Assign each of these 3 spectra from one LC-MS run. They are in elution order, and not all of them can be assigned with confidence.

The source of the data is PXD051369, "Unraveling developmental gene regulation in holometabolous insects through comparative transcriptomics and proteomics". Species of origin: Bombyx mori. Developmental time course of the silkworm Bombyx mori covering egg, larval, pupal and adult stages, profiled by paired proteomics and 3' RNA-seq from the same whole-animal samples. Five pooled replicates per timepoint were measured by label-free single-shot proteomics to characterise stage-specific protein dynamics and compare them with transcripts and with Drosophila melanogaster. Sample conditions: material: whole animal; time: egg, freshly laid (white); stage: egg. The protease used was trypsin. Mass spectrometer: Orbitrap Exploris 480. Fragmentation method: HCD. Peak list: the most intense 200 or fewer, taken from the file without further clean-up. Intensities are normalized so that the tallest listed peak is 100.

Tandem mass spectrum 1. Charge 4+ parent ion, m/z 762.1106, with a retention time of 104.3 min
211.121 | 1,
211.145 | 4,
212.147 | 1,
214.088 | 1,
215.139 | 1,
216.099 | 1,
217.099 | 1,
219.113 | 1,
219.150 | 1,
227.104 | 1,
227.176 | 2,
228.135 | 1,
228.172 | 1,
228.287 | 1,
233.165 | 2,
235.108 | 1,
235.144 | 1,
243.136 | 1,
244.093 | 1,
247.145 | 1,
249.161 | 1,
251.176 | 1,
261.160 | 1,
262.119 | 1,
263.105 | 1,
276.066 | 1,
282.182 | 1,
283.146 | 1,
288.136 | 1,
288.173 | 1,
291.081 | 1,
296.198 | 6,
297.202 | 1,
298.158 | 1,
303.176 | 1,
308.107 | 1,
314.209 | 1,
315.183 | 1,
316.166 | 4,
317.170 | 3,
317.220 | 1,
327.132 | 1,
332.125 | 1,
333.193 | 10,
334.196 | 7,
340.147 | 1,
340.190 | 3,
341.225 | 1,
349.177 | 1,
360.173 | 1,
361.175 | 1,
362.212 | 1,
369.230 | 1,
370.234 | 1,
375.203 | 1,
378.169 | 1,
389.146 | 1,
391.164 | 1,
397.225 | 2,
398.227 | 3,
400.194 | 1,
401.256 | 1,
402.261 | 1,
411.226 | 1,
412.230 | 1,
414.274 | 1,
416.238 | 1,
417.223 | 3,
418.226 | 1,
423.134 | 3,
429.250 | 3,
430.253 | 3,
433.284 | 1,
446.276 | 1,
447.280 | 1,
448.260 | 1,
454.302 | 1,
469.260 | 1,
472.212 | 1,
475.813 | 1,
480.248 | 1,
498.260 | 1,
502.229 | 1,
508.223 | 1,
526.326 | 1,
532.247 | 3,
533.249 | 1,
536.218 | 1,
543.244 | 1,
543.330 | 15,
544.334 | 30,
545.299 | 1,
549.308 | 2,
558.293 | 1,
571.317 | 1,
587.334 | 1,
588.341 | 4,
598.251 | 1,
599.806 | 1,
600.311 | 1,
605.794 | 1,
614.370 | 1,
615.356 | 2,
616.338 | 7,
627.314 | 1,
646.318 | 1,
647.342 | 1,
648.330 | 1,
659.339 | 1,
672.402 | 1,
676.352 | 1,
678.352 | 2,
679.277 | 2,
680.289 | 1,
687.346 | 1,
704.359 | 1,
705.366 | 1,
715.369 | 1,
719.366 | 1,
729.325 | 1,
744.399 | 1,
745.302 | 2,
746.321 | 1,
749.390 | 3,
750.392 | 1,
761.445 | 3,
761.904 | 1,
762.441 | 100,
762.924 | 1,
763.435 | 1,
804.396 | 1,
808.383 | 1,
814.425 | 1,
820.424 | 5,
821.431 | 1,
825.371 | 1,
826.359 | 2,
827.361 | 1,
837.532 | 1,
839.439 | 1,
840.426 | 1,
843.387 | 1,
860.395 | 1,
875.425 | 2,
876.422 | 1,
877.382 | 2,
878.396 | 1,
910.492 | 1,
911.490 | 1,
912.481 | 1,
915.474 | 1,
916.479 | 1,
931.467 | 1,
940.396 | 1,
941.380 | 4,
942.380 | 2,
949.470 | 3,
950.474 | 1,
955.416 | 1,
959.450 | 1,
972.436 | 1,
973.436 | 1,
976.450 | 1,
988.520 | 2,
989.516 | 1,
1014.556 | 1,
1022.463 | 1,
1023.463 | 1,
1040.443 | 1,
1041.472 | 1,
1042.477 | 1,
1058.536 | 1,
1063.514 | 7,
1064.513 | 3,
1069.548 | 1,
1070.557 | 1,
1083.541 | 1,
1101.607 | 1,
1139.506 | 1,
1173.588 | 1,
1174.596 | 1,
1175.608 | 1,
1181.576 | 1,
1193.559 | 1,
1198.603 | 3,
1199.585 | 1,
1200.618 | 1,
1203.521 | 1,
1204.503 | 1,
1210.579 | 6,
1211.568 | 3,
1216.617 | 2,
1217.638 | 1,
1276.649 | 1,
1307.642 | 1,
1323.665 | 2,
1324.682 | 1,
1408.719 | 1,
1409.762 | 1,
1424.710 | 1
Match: LLNIKNDEEEPLEASFYVDFM(ox)N(deam)NQR
Chance of being right: 85%
Interpreted peaks: b2 = 227.176, y2 = 303.176, y5²⁺ = 340.147, b3 = 341.225, b7-H2O²⁺ = 397.225, y3-NH3 = 400.194, y3 = 417.223, y3 13C = 418.226, b4 = 454.302, y4 = 532.247, y4 13C = 533.249, b10²⁺ = 599.806, b10²⁺ 13C = 600.311, b11²⁺ = 648.330, y5 = 679.277, y12-NH3²⁺ = 746.321, y6 = 826.359, y6 13C = 827.361, y7-CH4SO = 877.382, y7 = 941.380, y7 13C = 942.380, y8-CH4SO = 976.450, y8 = 1040.443, b9 = 1069.548, b9 13C = 1070.557, y9-CH4SO = 1139.506, b10-NH3 = 1181.576, b10 = 1198.603, y9 = 1203.521, b12 = 1408.719

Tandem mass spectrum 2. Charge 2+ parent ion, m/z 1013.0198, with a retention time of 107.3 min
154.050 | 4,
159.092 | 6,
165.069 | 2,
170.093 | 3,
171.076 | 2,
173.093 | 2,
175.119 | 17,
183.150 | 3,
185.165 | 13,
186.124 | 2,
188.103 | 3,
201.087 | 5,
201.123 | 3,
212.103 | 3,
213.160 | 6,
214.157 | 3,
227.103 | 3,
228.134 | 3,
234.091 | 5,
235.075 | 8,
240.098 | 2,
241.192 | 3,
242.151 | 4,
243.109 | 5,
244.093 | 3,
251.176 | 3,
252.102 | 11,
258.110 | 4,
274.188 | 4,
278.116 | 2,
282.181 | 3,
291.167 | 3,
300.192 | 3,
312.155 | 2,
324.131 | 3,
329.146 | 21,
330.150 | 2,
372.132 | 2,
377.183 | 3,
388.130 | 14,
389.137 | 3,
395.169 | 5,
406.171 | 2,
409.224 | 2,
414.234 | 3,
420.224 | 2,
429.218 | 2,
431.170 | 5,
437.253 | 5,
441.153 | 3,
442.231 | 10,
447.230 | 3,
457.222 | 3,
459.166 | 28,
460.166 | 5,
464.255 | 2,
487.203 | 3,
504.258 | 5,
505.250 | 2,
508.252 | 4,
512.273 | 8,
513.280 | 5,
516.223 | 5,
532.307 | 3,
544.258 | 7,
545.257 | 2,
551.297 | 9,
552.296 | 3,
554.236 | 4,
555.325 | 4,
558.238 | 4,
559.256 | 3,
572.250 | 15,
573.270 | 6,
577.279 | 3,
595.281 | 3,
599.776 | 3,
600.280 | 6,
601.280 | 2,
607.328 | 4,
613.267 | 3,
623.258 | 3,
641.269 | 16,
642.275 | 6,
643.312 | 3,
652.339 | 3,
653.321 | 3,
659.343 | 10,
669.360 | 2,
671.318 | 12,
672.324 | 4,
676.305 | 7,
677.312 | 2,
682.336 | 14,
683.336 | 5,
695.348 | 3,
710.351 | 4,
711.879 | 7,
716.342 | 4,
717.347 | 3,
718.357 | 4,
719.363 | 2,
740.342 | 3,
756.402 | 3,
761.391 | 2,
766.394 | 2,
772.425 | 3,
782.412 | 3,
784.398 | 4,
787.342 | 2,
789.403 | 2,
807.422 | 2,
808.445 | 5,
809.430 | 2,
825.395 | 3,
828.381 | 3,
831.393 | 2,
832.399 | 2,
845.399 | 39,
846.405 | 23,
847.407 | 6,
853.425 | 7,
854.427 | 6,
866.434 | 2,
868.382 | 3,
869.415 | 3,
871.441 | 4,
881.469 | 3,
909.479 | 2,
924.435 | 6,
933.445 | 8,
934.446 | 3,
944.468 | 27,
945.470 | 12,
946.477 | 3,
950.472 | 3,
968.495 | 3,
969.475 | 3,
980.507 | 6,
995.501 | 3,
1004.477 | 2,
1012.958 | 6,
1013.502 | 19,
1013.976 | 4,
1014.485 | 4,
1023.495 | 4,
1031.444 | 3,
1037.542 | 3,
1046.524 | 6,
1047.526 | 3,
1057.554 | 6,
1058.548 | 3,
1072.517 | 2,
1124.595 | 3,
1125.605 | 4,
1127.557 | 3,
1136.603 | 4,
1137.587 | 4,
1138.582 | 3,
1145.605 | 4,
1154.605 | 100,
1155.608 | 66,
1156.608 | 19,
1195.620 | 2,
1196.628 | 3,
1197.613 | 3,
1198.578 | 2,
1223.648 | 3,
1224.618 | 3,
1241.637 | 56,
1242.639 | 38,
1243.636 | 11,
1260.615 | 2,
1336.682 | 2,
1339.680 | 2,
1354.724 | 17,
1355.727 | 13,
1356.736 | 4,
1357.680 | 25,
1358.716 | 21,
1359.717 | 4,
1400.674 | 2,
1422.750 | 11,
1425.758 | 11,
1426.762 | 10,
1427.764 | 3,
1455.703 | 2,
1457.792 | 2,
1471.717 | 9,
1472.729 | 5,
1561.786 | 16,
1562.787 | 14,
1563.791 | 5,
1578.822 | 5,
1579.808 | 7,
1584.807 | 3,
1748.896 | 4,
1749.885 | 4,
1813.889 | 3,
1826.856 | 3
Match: IVSM(ox)H(ox)ALSPIVYMNYVR
Chance of being right: 90%
Interpreted peaks: y1 = 175.119, a2 = 185.165, int LS = 201.123, b2 = 213.160, int SM(ox) = 235.075, y2 = 274.188, int NY = 278.116, b3-H2O = 282.181, b3 = 300.192, int M(ox)H(ox)A = 372.132, int NYV = 377.183, int SM(ox)H(ox) = 388.130, int SM(ox)H(ox) 13C = 389.137, y3-NH3 = 420.224, b4-H2O = 429.218, y3 = 437.253, b4 = 447.230, int SM(ox)H(ox)A = 459.166, int SM(ox)H(ox)A 13C = 460.166, y4 = 551.297, y4 13C = 552.296, b5 = 600.280, b5 13C = 601.280, y11-NH3²⁺ = 669.360, b6 = 671.318, b6 13C = 672.324, y5 = 682.336, y5 13C = 683.336, int PIVYMN = 718.357, int PIVYMN 13C = 719.363, b7-H2O = 766.394, b7 = 784.398, y6-NH3 = 828.381, y6 = 845.399, y6 13C = 846.405, y6 13C2 = 847.407, b8-H2O = 853.425, b8-H2O 13C = 854.427, b8 = 871.441, y7 = 944.468, y7 13C = 945.470, y7 13C2 = 946.477, b9-H2O = 950.472, b9 = 968.495, y8 = 1057.554, y9-NH3 = 1137.587, y9-NH3 13C = 1138.582, y9 = 1154.605, y9 13C = 1155.608, y9 13C2 = 1156.608, y10-NH3 = 1224.618, y10 = 1241.637, y10 13C = 1242.639, y10 13C2 = 1243.636, y11 = 1354.724, y11 13C = 1355.727, y11 13C2 = 1356.736, y12 = 1425.758, y12 13C = 1426.762, y12 13C2 = 1427.764, y13-NH3 = 1561.786, y13-NH3 13C = 1562.787, y13-NH3 13C2 = 1563.791, y13 = 1578.822

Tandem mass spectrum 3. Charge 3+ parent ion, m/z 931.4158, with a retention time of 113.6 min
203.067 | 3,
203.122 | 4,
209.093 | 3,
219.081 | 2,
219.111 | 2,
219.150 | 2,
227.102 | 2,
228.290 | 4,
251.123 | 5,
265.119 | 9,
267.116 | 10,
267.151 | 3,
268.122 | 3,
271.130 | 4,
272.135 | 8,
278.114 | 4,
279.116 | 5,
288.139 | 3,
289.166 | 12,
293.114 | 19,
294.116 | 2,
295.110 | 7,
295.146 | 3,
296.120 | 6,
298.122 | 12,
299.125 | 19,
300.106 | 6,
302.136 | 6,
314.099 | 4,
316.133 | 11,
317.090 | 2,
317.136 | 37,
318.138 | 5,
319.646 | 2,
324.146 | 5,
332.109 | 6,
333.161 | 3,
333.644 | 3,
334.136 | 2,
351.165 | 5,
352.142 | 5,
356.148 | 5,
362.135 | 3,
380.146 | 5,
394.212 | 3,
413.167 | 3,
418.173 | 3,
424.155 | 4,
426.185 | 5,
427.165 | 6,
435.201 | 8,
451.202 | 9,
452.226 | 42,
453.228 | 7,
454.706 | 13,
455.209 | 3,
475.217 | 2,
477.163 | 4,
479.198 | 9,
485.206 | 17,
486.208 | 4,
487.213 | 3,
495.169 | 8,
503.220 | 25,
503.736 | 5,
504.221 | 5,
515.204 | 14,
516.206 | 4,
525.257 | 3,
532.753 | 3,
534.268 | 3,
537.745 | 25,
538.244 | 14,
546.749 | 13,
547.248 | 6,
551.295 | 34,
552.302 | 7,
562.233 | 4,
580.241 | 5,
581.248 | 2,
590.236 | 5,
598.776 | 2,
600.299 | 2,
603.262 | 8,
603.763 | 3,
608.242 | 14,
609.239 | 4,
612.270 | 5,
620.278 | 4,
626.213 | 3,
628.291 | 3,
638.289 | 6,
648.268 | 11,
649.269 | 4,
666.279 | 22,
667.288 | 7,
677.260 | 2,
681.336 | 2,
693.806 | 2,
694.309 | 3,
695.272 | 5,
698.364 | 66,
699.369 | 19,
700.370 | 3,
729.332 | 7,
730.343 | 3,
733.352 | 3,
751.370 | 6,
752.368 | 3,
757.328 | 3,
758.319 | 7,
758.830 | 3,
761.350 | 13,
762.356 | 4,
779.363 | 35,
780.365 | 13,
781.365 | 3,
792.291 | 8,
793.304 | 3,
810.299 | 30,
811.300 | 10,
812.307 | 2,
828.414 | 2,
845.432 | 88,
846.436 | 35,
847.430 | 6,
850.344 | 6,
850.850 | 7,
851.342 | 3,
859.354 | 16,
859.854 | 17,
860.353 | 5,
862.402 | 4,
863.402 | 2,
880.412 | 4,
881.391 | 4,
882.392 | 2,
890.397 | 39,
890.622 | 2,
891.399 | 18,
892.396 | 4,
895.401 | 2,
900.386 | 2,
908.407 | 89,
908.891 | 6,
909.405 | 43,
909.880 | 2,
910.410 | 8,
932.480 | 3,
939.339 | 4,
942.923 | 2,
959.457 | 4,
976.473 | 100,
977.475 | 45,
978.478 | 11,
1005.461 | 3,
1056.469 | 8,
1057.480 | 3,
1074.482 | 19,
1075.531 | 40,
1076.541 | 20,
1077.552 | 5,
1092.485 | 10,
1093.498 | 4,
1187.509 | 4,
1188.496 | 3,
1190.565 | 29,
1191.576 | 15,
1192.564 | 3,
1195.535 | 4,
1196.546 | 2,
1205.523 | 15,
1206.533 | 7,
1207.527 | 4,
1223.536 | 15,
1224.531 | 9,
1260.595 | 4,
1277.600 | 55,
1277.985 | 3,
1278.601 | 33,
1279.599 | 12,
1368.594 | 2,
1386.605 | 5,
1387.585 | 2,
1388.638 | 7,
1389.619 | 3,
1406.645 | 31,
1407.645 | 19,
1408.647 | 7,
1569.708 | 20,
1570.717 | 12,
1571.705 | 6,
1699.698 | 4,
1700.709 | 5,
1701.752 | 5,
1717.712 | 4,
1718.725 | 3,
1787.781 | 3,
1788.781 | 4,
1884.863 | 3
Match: (ac)-HHWYLEPSMYESDVMFFVYNR
Chance of being right: 70%
Interpreted peaks: int SD = 203.067, int EP-H2O = 209.093, int SM = 219.081, int EP = 227.102, int MF-CO = 251.123, int YE-CO = 265.119, int MY-CO = 267.116, int FF-CO = 267.151, int MY-CO 13C = 268.122, y2-NH3 = 272.135, int YN = 278.114, int MF = 279.116, y2 = 289.166, int YE = 293.114, int YE 13C = 294.116, int MY = 295.110, int FF = 295.146, int PSM-H2O = 298.122, b2-H2O = 299.125, int SDV = 302.136, int ESD-H2O = 314.099, int PSM = 316.133, b2 = 317.136, b2 13C = 318.138, int HW = 324.146, int ESD = 332.109, b4²⁺ = 333.644, int YES-H2O = 362.135, int YES = 380.146, int FFV = 394.212, int MYE = 424.155, int MFF = 426.185, y3-NH3 = 435.201, y3 = 452.226, y3 13C = 453.228, b6²⁺ = 454.706, b6²⁺ 13C = 455.209, a3 = 475.217, int PSMY = 479.198, b3-H2O = 485.206, b3-H2O 13C = 486.208, int HWY = 487.213, b3 = 503.220, b3 13C = 504.221, int VMFF = 525.257, y4-NH3 = 534.268, b8-H2O²⁺ = 537.745, b8-H2O²⁺ 13C = 538.244, b8²⁺ = 546.749, b8²⁺ 13C = 547.248, y4 = 551.295, y4 13C = 552.302, b9-H2O²⁺ = 603.262, b9-H2O²⁺ 13C = 603.763, int PSMYE = 608.242, b9²⁺ = 612.270, a4 = 638.289, b4-H2O = 648.268, b4-H2O 13C = 649.269, b4 = 666.279, b4 13C = 667.288, y5-NH3 = 681.336, b10²⁺ = 693.806, b10²⁺ 13C = 694.309, int PSMYES = 695.272, y5 = 698.364, y5 13C = 699.369, y5 13C2 = 700.370, a5 = 751.370, a5 13C = 752.368, b11²⁺ = 758.319, b5-H2O = 761.350, b5-H2O 13C = 762.356, b5 = 779.363, b5 13C = 780.365, b5 13C2 = 781.365, y6 = 845.432, y6 13C = 846.436, b13-H2O²⁺ = 850.344, b13-H2O²⁺ 13C = 850.850, b13²⁺ = 859.354, b13²⁺ 13C = 859.854, b13²⁺ 13C2 = 860.353, a6 = 880.412, b6-H2O = 890.397, b6-H2O 13C = 891.399, b6-H2O 13C2 = 892.396, b6 = 908.407, b14²⁺ = 908.891, b6 13C = 909.405, b6 13C2 = 910.410, y15²⁺ = 942.923, y7 = 976.473, y7 13C = 977.475, y7 13C2 = 978.478, b7 = 1005.461, b8-H2O = 1074.482, b8 = 1092.485, y9 = 1190.565, y9 13C = 1191.576, a9 = 1195.535, a9 13C = 1196.546, b9-H2O = 1205.523, b9-H2O 13C = 1206.533, b9-H2O 13C2 = 1207.527, b9 = 1223.536, b9 13C = 1224.531, y10 = 1277.600, y10 13C = 1278.601, y10 13C2 = 1279.599, b10-H2O = 1368.594, b10 = 1386.605, y11-H2O = 1388.638, y11-NH3 = 1389.619, y11 = 1406.645, y11 13C = 1407.645, y11 13C2 = 1408.647, y12 = 1569.708, y12 13C = 1570.717, b13-H2O = 1699.698, b13-H2O 13C = 1700.709, b13 = 1717.712, b13 13C = 1718.725, y14 = 1787.781, y14 13C = 1788.781